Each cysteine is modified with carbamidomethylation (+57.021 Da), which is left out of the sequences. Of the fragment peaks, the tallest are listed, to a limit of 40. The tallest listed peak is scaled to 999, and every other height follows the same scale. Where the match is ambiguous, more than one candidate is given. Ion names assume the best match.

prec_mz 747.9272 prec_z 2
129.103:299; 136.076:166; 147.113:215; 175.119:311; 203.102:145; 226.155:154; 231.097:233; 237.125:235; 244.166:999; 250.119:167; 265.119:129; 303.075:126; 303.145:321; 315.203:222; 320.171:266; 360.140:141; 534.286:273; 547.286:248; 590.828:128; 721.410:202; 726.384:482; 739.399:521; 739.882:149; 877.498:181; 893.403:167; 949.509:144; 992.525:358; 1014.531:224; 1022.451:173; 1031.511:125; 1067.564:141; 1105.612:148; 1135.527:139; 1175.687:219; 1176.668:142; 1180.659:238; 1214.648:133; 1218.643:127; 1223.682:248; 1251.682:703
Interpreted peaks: 147.113 y1 +K | 244.166 y2 +P | 315.203 y3 +A | 1175.687 y11 | 320.171 b2 +YR | 1067.564 b9 | 534.286 b9²⁺ | 1180.659 b10 +L | 590.828 b10²⁺ | 1251.682 b11 +A | 129.103 y1-H2O | 226.155 y2-H2O | 303.145 b2-NH3 | 1223.682 a11 | 136.076 Y immonium
Best candidate: YRPPPQTNLLAPK
Assignment confidence: 0.99
Modifications: none | Elemental formula: C69H111N19O18 | Theoretical neutral mass: 1493.8354 Da | Backbone bonds with an ion: 5 of 12 | Protein's organism: Homo sapiens | Measured neutral mass: 1493.840 Da

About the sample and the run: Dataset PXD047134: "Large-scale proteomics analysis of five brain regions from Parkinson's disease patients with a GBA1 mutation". The sample was prepared from Homo sapiens. Proteolysis was carried out with trypsin. Spectra from Q Exactive HF, fragmentation method HCD.